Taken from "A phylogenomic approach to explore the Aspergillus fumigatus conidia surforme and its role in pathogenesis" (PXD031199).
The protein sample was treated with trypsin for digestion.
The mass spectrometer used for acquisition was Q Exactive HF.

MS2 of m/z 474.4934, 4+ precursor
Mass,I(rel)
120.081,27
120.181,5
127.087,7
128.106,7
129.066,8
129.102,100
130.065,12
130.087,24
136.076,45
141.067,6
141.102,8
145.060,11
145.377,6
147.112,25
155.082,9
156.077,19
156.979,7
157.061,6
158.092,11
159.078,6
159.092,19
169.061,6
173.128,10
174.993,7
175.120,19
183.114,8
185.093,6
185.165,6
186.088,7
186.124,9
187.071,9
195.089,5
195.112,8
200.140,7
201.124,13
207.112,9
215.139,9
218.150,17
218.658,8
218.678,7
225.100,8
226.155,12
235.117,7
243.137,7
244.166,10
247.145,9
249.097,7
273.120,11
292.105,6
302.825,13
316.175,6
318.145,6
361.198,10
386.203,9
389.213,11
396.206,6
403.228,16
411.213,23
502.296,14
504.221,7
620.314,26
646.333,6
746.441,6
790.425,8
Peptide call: SGQFKKLDSSADEVNAAK (prob. 90%)
Formula: C80H131N23O30
Calculated mass: 1893.9432 Da
Precursor error: +0.7 ppm
Explained intensity: 37%
Cleavages seen: 7 of 17
Neutral mass: 1893.944 Da
Fragment matches:
120.081	Imm-F
129.102	y1-H2O+
130.087	y1-NH3+
145.060	b2+
147.112	y1+
200.140	y2-H2O+
201.124	y2-NH3+
218.150	y2+
243.137	y5-NH3++
273.120	b3+
316.175	y6++
386.203	y4-NH3+
403.228	y4+
502.296	y5+